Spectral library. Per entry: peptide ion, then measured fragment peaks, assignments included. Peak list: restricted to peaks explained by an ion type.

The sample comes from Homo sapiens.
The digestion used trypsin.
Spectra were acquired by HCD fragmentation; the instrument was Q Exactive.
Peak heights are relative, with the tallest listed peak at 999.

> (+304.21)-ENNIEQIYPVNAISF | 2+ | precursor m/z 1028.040
101.071   73 Q immonium; 102.055   30 E immonium; 120.081   66 F immonium; 136.076   206 Y immonium; 158.092   91 internal NA-CO; 166.086   44 y1; 169.133   309 internal PV-CO; 186.087   242 internal NA;
197.128   311 internal PV; 201.123   68 internal IS; 214.119   25 internal VN; 214.155   38 internal QI-CO; 233.128   46 internal YP-CO; 240.098   93 internal EQ-H2O; 242.150   26 internal QI; 243.134   37 internal IE;
253.118   80 y2; 258.108   96 internal EQ; 261.123   81 internal YP; 285.156   56 internal VNA; 299.171   153 internal NAI; 305.214   35 intact tag; 311.171   553 internal PVN; 342.180   27 internal NNI;
360.191   38 internal YPV; 371.192   35 internal IEQ; 382.208   770 internal PVNA; 386.204   30 internal NAIS; 406.263   32 a1; 434.257   220 b1; 474.235   54 internal YPVN; 495.293   72 internal PVNAI;
548.300   118 b2; 634.348   60 a3; 645.314   27 b3-NH3; 662.343   717 b3; 747.434   162 a4; 758.396   26 b4-NH3; 775.426   563 b4; 876.475   51 a5;
887.437   28 b5-NH3; 904.469   614 b5; 1004.533   139 a6; 1014.515   40 b6-H2O; 1015.501   73 b6-NH3; 1032.528   999 b6; 1117.617   97 a7; 1127.601   33 b7-H2O;
1128.586   57 b7-NH3; 1145.612   441 b7; 1280.681   36 a8; 1291.650   27 b8-NH3; 1308.676   168 b8
Estimated confidence: 0.99

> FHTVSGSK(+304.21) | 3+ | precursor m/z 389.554
110.072   737 H immonium; 117.066   90 internal SG-CO; 120.081   434 F immonium; 145.061   91 internal SG; 173.129   259 internal TV-CO; 201.123   32 internal TV; 211.119   34 internal HT-CO; 221.104   60 internal HT-H2O;
226.164   41 y1++; 239.114   249 internal HT; 257.140   164 a2; 260.674   64 y2-H2O++; 267.124   18 b2-H2O; 269.680   45 y2++; 285.135   999 b2; 286.644   17 b5++;
289.185   145 y3-H2O++; 305.214   389 intact tag; 320.172   46 internal HTV-H2O; 338.182   28 internal HTV; 368.172   251 b3-H2O; 386.182   260 b3; 451.320   950 y1; 467.241   49 b4-H2O;
520.341   37 y2-H2O; 538.352   101 y2; 554.274   31 b5-H2O; 577.363   81 y3-H2O; 595.373   45 y3; 611.295   42 b6-H2O; 629.304   16 b6; 664.395   69 y4-H2O
Estimated confidence: 0.95